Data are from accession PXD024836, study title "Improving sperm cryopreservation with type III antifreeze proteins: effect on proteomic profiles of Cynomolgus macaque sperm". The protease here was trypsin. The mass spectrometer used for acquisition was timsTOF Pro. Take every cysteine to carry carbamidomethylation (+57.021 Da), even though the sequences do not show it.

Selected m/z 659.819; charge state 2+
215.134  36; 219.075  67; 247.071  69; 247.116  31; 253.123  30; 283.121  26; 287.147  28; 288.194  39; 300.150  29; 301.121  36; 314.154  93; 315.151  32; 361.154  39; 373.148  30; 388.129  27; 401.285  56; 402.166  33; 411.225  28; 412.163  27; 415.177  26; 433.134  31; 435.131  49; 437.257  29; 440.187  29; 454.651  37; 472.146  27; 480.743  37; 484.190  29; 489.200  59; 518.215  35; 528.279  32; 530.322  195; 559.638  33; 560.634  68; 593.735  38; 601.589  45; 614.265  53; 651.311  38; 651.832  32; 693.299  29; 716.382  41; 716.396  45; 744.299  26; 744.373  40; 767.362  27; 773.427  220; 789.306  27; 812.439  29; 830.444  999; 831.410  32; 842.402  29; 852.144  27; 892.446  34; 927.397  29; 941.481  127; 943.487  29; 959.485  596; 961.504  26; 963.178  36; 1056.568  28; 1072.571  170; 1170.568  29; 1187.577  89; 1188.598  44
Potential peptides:
1. MDLEGGWELLR: 0.99
Molecular formula: C58H91N15O18S | Monoisotopic mass: 1317.6387 Da | Intensity explained: 65% | Cleavages seen: 8 of 10 | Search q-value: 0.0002 | Measured neutral mass: 1317.623 Da | Order not fixed by the main ion series: L9-R11
Interpreted peaks: 219.08 = a2, 247.07 = b2, 300.15 = int LEG, 373.15 = int GWE, 401.29 = y3, 415.18 = int DLEG, 489.20 = b4, 528.28 = y9-NH3 2+, 530.32 = y4, 651.31 = precursor-NH3 2+, 716.40 = y5, 773.43 = y6, 789.31 = b7, 812.44 = y7-H2O, 830.44 = y7, 941.48 = y8-H2O, 959.49 = y8, 1072.57 = y9, 1170.57 = y10-NH3, 1187.58 = y10